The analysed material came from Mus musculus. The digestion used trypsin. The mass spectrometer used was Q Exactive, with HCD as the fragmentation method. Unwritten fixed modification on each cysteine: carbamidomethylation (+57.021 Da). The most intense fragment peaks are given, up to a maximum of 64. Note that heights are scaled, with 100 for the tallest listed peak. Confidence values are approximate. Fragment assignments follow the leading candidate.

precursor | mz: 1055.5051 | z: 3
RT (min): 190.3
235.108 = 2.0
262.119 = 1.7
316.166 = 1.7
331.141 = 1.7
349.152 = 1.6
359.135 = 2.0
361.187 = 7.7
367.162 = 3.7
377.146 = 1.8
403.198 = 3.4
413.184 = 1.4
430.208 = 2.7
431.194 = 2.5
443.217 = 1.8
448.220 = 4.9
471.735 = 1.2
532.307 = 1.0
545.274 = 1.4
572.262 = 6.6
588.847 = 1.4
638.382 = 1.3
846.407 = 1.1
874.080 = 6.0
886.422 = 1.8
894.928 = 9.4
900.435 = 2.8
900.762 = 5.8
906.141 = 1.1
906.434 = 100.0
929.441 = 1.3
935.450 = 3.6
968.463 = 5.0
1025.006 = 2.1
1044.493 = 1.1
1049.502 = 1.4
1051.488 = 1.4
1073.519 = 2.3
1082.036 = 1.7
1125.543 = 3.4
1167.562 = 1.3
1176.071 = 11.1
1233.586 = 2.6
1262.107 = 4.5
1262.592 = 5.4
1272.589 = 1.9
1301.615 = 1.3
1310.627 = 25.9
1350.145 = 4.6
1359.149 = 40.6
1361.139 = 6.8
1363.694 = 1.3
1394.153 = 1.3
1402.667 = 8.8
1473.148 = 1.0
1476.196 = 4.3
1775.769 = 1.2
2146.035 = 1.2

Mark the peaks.
443.217 y(3)+, 572.262 y(4)+, 471.735 y(7)++, 846.407 y(13)++, 894.928 y(14)++, 968.463 y(15)++, 1025.006 y(16)++, 1082.036 y(17)++, 1125.543 y(18)++, 1176.071 y(19)++, 1233.586 y(20)++, 1262.107 y(21)++, 1310.627 y(22)++, 1359.149 y(23)++, 1402.667 y(24)++, 935.450 y(24)+++, 1476.196 y(25)++, 361.187 b(3)+, 448.220 b(4)+, 545.274 b(5)+, 1167.562 y(9)-NH3+, 886.422 y(14)-NH3++, 2146.035 y(17)-NH3+, 1073.519 y(17)-NH3++, 1301.615 y(22)-H2O++, 1350.145 y(23)-H2O++, 1394.153 y(24)-NH3++, 430.208 b(4)-H2O+, 431.194 b(4)-NH3+, 1049.502 precursor-H2O+++, 235.108 int(FS), 262.119 int(NF), 331.141 int(NFS-H2O), 349.152 int(NFS), 367.162 int(PPGD), 403.198 int(FPGT)

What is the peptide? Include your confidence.
  VNFSPPGDTSNLFPGTWYLERVDEMHR (confidence 99%)